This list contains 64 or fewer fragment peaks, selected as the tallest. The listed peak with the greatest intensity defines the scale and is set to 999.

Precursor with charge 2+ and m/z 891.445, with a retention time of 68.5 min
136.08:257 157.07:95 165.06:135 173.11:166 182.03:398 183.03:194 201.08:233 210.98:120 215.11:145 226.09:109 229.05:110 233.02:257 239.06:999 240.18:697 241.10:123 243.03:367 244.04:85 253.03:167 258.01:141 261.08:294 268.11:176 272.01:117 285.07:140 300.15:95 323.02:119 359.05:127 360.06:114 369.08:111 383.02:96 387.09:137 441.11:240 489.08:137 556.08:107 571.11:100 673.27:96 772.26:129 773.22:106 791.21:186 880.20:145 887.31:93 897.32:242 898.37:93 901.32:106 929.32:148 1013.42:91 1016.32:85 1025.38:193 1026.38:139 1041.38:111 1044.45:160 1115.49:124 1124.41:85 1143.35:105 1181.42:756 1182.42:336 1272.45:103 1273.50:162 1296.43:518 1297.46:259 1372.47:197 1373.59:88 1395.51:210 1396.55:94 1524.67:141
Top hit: GSIEVDGVQRPYVEAY (near certain)
Modified residues: none
Molecular formula: C79H120N20O27
Calculated monoisotopic mass: 1780.8632 Da
Share of listed intensity explained: 37%
Backbone bonds with an ion: 10 of 15
Termini: one end was not made by the enzyme
Order taken from the database: G1-I3, P11-E14
Assigned peaks:
136.08 257 imm(Y)
157.07 95 unknown
165.06 135 unknown
173.11 166 unknown
182.03 398 y1
183.03 194 unknown
201.08 233 unknown
210.98 120 unknown
215.11 145 unknown
226.09 109 unknown
229.05 110 unknown
233.02 257 unknown
239.06 999 unknown
240.18 697 unknown
241.10 123 unknown
243.03 367 unknown
244.04 85 unknown
253.03 167 y2
258.01 141 b3
261.08 294 unknown
268.11 176 unknown
272.01 117 unknown
285.07 140 unknown
300.15 95 unknown
323.02 119 unknown
359.05 127 a4
360.06 114 unknown
369.08 111 b4-H2O
383.02 96 unknown
387.09 137 b4
441.11 240 unknown
489.08 137 unknown
556.08 107 unknown
571.11 100 unknown
673.27 96 unknown
772.26 129 unknown
773.22 106 unknown
791.21 186 unknown
880.20 145 unknown
887.31 93 unknown
897.32 242 y7
898.37 93 y7 M+1
901.32 106 unknown
929.32 148 unknown
1013.42 91 unknown
1016.32 85 unknown
1025.38 193 y8
1026.38 139 y8 M+1
1041.38 111 b10
1044.45 160 unknown
1115.49 124 unknown
1124.41 85 y9
1143.35 105 unknown
1181.42 756 y10
1182.42 336 y10 M+1
1272.45 103 unknown
1273.50 162 unknown
1296.43 518 y11
1297.46 259 y11 M+1
1372.47 197 unknown
1373.59 88 unknown
1395.51 210 y12
1396.55 94 y12 M+1
1524.67 141 y13

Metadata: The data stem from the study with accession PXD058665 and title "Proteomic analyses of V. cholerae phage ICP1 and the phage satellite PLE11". Organisms in this study: Vibrio cholerae O1 biovar El Tor str. N16961 and Vibrio phage ICP1_2006_E. Sample conditions: strain: ICP1_2006_Dha_E deltaCRISPR deltacas2-3; material: purified ICP1 virions; genotype: PLE-negative host; treatment: infection with ICP1_2006_Dha_E deltaCRISPR deltacas2-3 at MOI 2.5. Digestion was done with trypsin. The instrument in this experiment was Orbitrap Fusion Lumos; ions were fragmented by HCD. Fragment tolerance: 0.5 m/z.